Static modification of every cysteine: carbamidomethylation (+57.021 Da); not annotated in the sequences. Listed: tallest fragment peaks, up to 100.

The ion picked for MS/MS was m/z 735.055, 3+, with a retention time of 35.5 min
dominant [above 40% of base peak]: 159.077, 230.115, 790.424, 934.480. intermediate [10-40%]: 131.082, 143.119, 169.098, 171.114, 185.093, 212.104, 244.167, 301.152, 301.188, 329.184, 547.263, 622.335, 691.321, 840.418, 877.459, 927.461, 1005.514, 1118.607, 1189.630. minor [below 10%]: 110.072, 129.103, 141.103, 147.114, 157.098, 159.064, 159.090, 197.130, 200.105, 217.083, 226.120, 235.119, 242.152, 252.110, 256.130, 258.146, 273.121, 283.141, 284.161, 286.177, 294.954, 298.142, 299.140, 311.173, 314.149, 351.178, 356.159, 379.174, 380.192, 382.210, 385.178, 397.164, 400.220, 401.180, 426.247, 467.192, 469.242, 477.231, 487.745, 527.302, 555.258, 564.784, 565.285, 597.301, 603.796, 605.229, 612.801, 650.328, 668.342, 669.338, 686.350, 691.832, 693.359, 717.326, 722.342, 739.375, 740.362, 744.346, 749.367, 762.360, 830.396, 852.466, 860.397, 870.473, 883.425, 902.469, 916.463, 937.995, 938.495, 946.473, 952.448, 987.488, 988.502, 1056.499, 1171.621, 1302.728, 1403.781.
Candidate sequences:
* SAAVASGGAQTLALAGSPAPSGHPK (prob. 0.98)
Chemical formula: C94H155N29O32
Calculated mass: 2202.1393 Da
Backbone bonds with an ion: 15 of 24
Observed mass: 2202.143 Da
Order not fixed by the main ion series: S1-A2, S6-Q10, P18-A19, P20-H23
Ions assigned: 147.114 (y1), 244.167 (y2), 622.335 (y6), 790.424 (y8), 877.459 (y9), 934.480 (y10), 1005.514 (y11), 1118.607 (y12), 1189.630 (y13), 1302.728 (y14), 1403.781 (y15), 902.469 (y20++), 937.995 (y21++), 159.077 (b2), 230.115 (b3), 329.184 (b4), 400.220 (b5), 129.103 (y1-H2O), 916.463 (y10-H2O), 1171.621 (y13-H2O), 212.104 (b3-H2O), 311.173 (b4-H2O), 382.210 (b5-H2O), 469.242 (b6-H2O), 883.425 (b11-H2O), 131.082 (a2), 301.188 (a4), 141.103 (internal-PA-CO), 143.119 (internal-AV-CO), 157.098 (internal-SP-CO), 169.098 (internal-PA), 171.114 (internal-AV), 185.093 (internal-SP), 200.105 (internal-AQ), 235.119 (internal-HP), 242.152 (internal-AAV), 256.130 (internal-SPA), 258.146 (internal-VAS), 273.121 (internal-ASGG), 283.141 (internal-AQT-H2O), 286.177 (internal-TLA), 301.152 (internal-AQT), 314.149 (internal-GGAQ), 379.174 (internal-PSGH), 547.263 (internal-PAPSGH), 110.072 (Imm-H), 938.495 (y21++ iso1)

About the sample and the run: Sample: Homo sapiens. Fragmentation was done with HCD.